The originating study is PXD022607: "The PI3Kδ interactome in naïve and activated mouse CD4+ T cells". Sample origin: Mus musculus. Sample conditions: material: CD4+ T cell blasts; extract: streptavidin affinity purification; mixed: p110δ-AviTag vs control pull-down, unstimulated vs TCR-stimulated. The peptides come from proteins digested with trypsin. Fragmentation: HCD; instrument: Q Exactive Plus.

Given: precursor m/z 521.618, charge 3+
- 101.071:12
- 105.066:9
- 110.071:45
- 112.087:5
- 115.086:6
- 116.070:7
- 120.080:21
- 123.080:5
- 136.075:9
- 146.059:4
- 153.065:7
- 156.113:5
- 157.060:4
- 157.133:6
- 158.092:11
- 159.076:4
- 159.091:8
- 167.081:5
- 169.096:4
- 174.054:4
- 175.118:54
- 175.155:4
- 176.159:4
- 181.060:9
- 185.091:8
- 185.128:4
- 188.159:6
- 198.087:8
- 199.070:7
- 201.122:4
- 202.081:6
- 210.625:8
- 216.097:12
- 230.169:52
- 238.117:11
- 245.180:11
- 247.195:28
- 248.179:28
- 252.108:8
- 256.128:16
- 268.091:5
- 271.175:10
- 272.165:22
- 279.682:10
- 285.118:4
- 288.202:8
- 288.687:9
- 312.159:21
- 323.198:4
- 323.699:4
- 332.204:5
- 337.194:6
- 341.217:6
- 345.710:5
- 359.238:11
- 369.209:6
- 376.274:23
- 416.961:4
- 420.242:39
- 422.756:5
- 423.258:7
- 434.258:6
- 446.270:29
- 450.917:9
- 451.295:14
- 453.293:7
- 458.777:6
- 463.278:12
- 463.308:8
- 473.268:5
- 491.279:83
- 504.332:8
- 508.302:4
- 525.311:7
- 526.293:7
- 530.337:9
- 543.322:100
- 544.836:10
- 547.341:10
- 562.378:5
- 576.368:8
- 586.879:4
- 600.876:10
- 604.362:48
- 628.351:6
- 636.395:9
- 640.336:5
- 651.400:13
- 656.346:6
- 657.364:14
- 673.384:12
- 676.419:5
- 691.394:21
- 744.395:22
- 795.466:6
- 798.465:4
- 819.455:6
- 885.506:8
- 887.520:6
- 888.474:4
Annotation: y(1) (175.118) | y(2) (288.202) | y(3) (359.238) | y(4) (446.270) | y(5) (543.322) | y(5)^2 (272.165) | y(6) (657.364) | y(7) (744.395) | b(1) (420.242) | b(2) (491.279) | b(3) (604.362) | b(4) (691.394) | b(5) (819.455) | y(1)-NH3 (158.092) | y(2)-NH3 (271.175) | y(5)-H2O (525.311) | y(5)-NH3 (526.293) | y(6)-NH3 (640.336) | b(2)-H2O (473.268) | b(4)-H2O (673.384) | b(6)-H2O (888.474) | a(3) (576.368) | internal AL-CO (157.133) | internal SA (159.076) | internal PS-H2O (167.081) | internal PS (185.091) | internal AL (185.128) | internal SQ-H2O (198.087) | internal LS (201.122) | internal SN (202.081) | internal SQ (216.097) | internal PSA-H2O (238.117) | internal PSA (256.128) | internal PSAL (369.209) | Q immonium (101.071) | R-NH3 immonium (112.087) | W immonium (159.091) | cleaved tag (230.169)
Peptide candidates:
  [TMT6plex]-W[Trp->Kynurenin]ALSQSNPSALR (confidence 90%)
Theoretical neutral mass: 1561.8415 Da
Matched intensity: 56%
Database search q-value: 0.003
Protein match: Transitional endoplasmic reticulum ATPase (Vcp, Q01853)
Observed mass: 1561.832 Da
Order taken from the database: none